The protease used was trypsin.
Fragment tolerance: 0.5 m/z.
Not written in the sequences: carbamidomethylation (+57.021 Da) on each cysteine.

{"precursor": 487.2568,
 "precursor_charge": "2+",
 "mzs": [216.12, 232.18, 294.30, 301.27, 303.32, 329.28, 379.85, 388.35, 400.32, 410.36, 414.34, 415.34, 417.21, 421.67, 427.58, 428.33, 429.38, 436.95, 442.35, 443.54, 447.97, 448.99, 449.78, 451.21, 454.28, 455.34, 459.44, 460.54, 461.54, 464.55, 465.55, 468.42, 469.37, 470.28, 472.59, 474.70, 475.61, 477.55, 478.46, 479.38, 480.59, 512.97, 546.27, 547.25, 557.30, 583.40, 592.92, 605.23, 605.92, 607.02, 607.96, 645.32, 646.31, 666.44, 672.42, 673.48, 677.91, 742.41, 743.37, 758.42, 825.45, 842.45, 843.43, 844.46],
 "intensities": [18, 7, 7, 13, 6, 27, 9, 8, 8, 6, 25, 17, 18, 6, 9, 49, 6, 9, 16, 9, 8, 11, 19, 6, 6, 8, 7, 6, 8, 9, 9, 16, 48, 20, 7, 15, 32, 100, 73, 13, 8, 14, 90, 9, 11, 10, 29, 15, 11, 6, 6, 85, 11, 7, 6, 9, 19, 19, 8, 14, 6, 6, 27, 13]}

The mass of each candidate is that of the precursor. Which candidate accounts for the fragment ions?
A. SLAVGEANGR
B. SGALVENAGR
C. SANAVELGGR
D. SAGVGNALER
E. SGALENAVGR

B
Compare the matched b and y ions: 7 for A, 14 for B, 3 for C, 7 for D and 9 for E.

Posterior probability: 99%
Fragment ions: 232.18 = y(2) | 303.32 = y(3) | 417.21 = y(4) | 546.27 = y(5) | 645.32 = y(6) | 758.42 = y(7) | 379.85 = y(7)^2+ | 216.12 = b(3) | 329.28 = b(4) | 428.33 = b(5) | 557.30 = b(6) | 742.41 = b(8) | 410.36 = b(5)-18 | 301.27 = a(4) | 429.38 = b(5) iso1 | 547.25 = y(5) iso1 | 646.31 = y(6) iso1 | 743.37 = b(8) iso1